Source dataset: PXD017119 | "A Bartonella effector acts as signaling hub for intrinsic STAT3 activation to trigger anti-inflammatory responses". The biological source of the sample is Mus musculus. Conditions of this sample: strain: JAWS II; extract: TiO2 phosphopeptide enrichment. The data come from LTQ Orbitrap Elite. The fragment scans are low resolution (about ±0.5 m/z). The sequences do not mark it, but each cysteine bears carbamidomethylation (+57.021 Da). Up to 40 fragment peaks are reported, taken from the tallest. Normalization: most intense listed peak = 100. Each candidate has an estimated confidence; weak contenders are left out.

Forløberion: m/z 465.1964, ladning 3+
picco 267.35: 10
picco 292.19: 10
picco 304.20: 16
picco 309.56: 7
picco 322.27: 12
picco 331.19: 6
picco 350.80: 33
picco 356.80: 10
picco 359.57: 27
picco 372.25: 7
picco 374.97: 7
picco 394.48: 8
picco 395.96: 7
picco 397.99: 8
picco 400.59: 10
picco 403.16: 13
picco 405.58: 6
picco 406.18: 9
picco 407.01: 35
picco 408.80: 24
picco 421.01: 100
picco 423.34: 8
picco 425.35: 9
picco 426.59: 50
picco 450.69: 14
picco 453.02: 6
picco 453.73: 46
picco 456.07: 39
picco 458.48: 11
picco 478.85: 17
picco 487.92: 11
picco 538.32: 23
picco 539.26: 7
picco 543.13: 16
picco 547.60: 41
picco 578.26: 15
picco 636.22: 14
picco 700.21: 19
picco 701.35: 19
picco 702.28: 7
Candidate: ALHGAQT[Phospho]SDEER, weak, 50%; alternatively ALHGAQTS[Phospho]DEER, weak, 45%
The doubt is over which residue is modified.
Protein match: SRA stem-loop-interacting RNA-binding protein, mitochondrial (Slirp, Q9D8T7)
Location: 98-109
Protein's organism: Mus musculus
Precursor neutral mass: 1392.567 Da
Fragment assignments under the best match:
304.20: y2
322.27: b3
331.19: b7-H3PO4++
374.97: b8-H3PO4++
408.80: y6++
487.92: y9-H3PO4++
578.26: b6